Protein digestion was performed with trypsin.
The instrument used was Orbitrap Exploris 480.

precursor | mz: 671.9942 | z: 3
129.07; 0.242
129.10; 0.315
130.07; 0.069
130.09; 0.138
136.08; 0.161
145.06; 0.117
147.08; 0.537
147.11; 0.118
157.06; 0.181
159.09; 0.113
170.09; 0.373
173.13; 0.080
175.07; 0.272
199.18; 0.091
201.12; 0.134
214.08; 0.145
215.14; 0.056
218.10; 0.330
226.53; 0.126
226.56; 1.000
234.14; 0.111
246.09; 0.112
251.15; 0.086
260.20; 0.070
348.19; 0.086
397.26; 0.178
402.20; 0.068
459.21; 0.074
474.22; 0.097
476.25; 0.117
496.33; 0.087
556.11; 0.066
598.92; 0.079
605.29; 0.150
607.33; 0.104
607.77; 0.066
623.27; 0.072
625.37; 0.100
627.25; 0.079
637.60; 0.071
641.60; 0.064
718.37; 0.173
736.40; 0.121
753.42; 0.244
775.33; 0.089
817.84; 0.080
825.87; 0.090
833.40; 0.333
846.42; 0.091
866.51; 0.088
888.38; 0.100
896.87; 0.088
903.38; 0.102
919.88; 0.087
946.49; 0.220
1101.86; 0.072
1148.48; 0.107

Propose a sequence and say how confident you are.
NMTDKEWDQIQEVHLK
Confidence in the match: 99%

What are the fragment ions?
y1 = 147.11 | y2 = 260.20 | y3 = 397.26 | y4 = 496.33 | y5 = 625.37 | y6 = 753.42 | y7 = 866.51 | b2 = 246.09 | b9 = 1148.48 | y1-18 = 129.10 | y1-17 = 130.09 | y6-17 = 736.40 | a2 = 218.10 | int(TDKE) = 474.22 | Imm-W = 159.09

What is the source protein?
Ketoreductase domain-containing protein (FOMPIDRAFT_67625, S8G615, Fomitopsis schrenkii), residues 100 to 115.

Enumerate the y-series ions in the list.
y1, y2, y3, y4, y5, y6 and y7.

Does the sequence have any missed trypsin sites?
Missed cleavage count: 1; located after K5.

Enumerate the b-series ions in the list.
b2 and b9.